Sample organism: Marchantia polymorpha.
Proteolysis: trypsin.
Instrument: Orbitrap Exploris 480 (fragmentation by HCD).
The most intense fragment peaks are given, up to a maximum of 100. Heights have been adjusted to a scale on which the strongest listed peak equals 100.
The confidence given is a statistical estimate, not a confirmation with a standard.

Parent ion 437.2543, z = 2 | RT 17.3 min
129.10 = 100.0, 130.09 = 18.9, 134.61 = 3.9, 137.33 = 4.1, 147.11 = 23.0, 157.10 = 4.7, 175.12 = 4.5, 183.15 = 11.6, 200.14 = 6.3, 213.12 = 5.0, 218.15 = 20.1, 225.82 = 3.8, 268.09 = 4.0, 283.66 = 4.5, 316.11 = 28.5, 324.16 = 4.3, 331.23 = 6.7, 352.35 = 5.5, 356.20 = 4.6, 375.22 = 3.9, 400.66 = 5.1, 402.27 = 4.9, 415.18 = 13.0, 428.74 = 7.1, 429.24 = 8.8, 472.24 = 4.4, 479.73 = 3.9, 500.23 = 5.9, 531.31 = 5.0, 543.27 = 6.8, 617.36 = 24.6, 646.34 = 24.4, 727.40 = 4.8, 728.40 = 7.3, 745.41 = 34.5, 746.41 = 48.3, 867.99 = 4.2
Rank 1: KVDEALAK
Estimated confidence: 0.99
Mods: none; Elemental formula: C38H68N10O13; Precursor mass error: -3.1 ppm; Intensity explained: 64%; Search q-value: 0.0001; Measured neutral mass: 872.494 Da
Matched peaks: y(1)-18 at 129.10, y(1)-17 at 130.09, y(1) at 147.11, y(2)-18 at 200.14, y(2) at 218.15, internal-DEA at 316.11, y(3) at 331.23, y(4) at 402.27, internal-VDEA at 415.18, precursor-17^2+ at 428.74, b(4) at 472.24, y(5) at 531.31, b(5) at 543.27, y(6) at 646.34, b(7) at 727.40, y(7) at 745.41